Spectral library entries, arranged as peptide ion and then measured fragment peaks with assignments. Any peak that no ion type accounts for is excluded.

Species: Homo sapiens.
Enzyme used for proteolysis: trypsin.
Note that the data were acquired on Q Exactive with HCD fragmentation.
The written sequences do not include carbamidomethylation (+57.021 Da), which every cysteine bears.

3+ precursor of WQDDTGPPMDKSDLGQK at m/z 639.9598
1215.601 35 [y11]
1118.555 100 [y10]
1101.523 9 [y10-17]
1021.500 11 [y9]
890.459 44 [y8]
775.430 30 [y7]
744.854 7 [y14^2]
674.282 12 [int. PMDKSD]
647.340 36 [y6]
636.814 11 [y12^2]
608.304 58 [y11^2]
559.776 10 [y10^2]
550.779 7 [y10-18^2]
445.279 55 [y4]
441.180 46 [int. PPMD]
428.252 6 [y4-17]
413.148 7 [b3-17]
344.129 7 [int. PMD]
332.195 42 [y3]
298.118 44 [b2-17]
275.172 6 [y2]
258.145 28 [y2-17]
257.161 10 [y2-18]
244.091 7 [int. QD]
231.061 11 [int. DD]
203.067 9 [int. SD]
Reliability: 99%

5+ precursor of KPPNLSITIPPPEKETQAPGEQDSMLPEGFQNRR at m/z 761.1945
1334.674 19 [y11]
1322.627 40 [y23^2]
1274.096 9 [y22^2]
1209.576 17 [y21^2]
1145.527 19 [y20^2]
1081.001 17 [y19^2]
986.487 36 [y8-17]
964.588 56 [b9]
947.124 51 [y25^3 isotope]
946.788 17 [y25^3]
946.571 23 [b9-18]
930.940 100 [y16^2]
922.422 15 [y16-17^2]
914.439 76 [y24^3]
882.420 96 [y15^2]
882.076 15 [y23^3]
853.893 23 [y14^2]
851.502 69 [b8]
833.486 72 [b8-18]
789.373 35 [y13^2]
750.448 23 [b7]
725.347 29 [y12^2]
667.837 100 [y11^2]
637.367 26 [b6]
620.960 38 [y16^3]
550.339 9 [b5]
527.211 16 [int. PGEQD]
509.272 24 [int. PPNLS]
502.259 30 [y8^2]
422.241 16 [int. PPNL]
389.210 26 [y6^2]
309.156 17 [int. PPN]
195.113 9 [int. PP]
Reliability: 99%